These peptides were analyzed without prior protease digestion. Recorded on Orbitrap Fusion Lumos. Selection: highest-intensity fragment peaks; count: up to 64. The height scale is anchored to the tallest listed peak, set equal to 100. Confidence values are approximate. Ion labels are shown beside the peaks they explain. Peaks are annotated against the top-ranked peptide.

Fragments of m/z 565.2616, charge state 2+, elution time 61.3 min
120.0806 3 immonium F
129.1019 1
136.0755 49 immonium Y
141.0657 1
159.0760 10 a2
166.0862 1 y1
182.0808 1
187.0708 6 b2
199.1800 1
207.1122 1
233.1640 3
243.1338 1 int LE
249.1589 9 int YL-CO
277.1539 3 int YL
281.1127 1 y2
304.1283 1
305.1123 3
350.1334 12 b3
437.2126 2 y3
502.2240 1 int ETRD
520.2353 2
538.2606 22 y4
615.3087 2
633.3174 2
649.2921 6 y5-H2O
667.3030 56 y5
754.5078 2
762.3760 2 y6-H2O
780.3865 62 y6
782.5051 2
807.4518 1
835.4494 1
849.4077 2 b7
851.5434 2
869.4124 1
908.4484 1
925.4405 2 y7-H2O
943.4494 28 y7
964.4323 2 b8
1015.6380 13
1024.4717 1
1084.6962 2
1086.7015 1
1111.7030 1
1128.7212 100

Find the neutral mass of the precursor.
Using (m/z − 1.00728) × 2, the mass is 1128.509 Da.

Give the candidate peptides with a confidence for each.
DAYLETRDF (prob. 99%)

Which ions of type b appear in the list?
b2, b3, b7 and b8.

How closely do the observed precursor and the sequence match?
Error -0.1 ppm vs. calculated m/z 565.2617.

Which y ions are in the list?
y1, y2, y3, y4, y5, y6 and y7.

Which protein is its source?
Sphingomyelin phosphodiesterase 2 (SMPD2, O60906, Homo sapiens), residues 199 to 207.